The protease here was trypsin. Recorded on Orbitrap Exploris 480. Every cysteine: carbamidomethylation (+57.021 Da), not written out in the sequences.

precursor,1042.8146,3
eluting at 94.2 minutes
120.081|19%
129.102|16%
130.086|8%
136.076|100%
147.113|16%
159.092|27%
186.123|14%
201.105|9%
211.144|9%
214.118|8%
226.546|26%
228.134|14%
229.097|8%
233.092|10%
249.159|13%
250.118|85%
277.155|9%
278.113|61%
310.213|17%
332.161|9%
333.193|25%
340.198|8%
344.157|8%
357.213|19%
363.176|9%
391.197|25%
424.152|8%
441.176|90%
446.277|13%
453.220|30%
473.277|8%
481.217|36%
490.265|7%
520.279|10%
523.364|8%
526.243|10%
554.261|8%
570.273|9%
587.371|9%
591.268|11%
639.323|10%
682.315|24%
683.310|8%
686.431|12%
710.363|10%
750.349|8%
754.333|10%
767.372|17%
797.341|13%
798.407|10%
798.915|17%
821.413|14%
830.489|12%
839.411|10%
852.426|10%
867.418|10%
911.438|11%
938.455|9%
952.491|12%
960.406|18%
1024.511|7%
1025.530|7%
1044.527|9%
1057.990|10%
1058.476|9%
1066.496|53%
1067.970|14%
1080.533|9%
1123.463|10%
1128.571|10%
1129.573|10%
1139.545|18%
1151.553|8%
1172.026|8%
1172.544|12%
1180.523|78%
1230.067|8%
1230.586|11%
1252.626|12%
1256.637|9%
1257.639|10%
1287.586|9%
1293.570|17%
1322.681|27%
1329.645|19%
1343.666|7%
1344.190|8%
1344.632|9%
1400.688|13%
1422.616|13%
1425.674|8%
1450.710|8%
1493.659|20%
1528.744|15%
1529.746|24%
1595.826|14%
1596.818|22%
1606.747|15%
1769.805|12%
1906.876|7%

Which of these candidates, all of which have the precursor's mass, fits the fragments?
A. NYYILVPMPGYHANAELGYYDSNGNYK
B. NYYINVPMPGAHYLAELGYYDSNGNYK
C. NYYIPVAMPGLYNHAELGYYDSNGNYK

B - NYYINVPMPGAHYLAELGYYDSNGNYK.

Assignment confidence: very strong, 99%
Explained peaks: 147.113 (y(1) +K) | 682.315 (y(6)) | 797.341 (y(7) +D) | 960.406 (y(8) +Y) | 1123.463 (y(9) +Y) | 1293.570 (y(11) +LG) | 1422.616 (y(12) +E) | 1493.659 (y(13) +A) | 1606.747 (y(14) +L) | 1769.805 (y(15) +Y) | 1906.876 (y(16) +H) | 1066.496 (y(19)^2 +PGA) | 1180.523 (y(21)^2 +PM) | 1230.067 (y(22)^2 +V) | 278.113 (b(2) +NY) | 441.176 (b(3) +Y) | 554.261 (b(4) +I) | 767.372 (b(6) +NV) | 129.102 (y(1)-H2O) | 130.086 (y(1)-NH3) | 1172.026 (y(21)-NH3^2) | 424.152 (b(3)-NH3) | 750.349 (b(6)-NH3) | 250.118 (a(2)) | 186.123 (int NV-CO) | 214.118 (int NV) | 228.134 (int IN) | 249.159 (int YI-CO) | 277.155 (int YI) | 363.176 (int PGAH) | 391.197 (int YIN) | 490.265 (int YINV) | 526.243 (int PGAHY) | 591.268 (int PMPGAH) | 639.323 (int PGAHYL) | 136.076 (imm. Y)